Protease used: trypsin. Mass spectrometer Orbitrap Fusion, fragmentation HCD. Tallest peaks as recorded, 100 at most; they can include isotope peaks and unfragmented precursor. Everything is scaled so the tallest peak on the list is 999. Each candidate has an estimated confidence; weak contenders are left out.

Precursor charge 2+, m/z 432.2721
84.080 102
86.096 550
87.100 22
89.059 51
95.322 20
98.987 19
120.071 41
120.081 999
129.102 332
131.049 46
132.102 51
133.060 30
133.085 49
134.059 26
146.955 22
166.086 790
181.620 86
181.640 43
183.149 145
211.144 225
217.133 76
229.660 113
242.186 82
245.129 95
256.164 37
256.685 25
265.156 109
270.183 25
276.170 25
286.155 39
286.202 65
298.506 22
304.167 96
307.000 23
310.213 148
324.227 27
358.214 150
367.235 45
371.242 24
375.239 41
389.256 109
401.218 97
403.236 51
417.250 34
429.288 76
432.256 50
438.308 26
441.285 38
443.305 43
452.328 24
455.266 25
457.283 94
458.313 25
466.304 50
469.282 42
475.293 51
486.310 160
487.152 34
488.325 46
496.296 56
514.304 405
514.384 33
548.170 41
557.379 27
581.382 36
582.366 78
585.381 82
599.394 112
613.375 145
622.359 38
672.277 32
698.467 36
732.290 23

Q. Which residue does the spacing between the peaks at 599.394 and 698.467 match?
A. They sit 99.073 apart, and that matches valine (V) (residue mass 99.068).

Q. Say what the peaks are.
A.
y1 166.086
y2 265.156
y4 475.293
y5 622.359
b2 242.186
b3 389.256
b4 486.310
b5 599.394
b6 698.467
y4-H2O 457.283
b3-H2O 371.242
b4-NH3 469.282
b5-H2O 581.382
b5-NH3 582.366
a4 458.313
PL-CO internal 183.149
PL internal 211.144
FP-CO internal 217.133
FP internal 245.129
KF internal 276.170
PLV internal 310.213
FPL internal 358.214
imm(K-NH3) 84.080
imm(L/I) 86.096
imm(F) 120.081
imm(L/I) isotope 87.100

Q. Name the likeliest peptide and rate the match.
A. IKFPLVF
Chance of being right: 90%

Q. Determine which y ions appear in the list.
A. y1, y2, y4 and y5.

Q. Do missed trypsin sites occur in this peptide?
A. 1; cleavage was missed after K2.

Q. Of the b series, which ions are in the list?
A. b2, b3, b4, b5 and b6.